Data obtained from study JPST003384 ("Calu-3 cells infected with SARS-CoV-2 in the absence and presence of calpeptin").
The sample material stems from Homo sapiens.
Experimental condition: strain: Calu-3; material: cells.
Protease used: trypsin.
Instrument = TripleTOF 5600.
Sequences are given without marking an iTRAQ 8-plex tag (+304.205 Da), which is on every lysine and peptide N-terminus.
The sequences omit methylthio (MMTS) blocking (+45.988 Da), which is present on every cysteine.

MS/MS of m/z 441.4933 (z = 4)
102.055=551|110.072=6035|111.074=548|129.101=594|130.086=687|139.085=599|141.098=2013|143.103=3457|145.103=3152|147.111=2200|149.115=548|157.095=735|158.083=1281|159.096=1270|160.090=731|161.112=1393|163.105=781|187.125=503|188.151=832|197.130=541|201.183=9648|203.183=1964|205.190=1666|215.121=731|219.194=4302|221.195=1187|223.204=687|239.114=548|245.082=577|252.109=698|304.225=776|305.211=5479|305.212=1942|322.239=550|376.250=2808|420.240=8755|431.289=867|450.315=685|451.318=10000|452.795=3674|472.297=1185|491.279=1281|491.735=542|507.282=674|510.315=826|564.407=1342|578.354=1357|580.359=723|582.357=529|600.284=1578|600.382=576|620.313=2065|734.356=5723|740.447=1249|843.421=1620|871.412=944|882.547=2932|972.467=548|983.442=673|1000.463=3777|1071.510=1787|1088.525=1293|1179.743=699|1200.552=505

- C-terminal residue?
  That is lysine (K).

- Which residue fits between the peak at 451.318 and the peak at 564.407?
  Observed 113.089, residue mass 113.084, matched to leucine or isoleucine (L/I).

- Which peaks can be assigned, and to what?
  451.32  y1 +K
564.41  y2 +L
420.24  b1 +D
491.28  b2 +A
620.31  b3 +E
734.36  b4 +N
871.41  b5 +H
1000.46  b6 +E
1071.51  b7 +A
600.28  b8(2+) +Q
983.44  b6-NH3
491.74  b6-H2O(2+)
843.42  a5
972.47  a6
102.06  imm E
110.07  imm H
305.21  intact tag
111.07  imm H M+1

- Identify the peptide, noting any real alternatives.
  {"DAENHEAQLK": "confident"}

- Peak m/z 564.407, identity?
  m/z 564.407 is y2: the last 2 residues (LK), charge 1+.

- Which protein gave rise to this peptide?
  Nuclear migration protein nudC (NUDC, Q9Y266), residues 124 to 133.

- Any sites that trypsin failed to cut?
  No site was missed.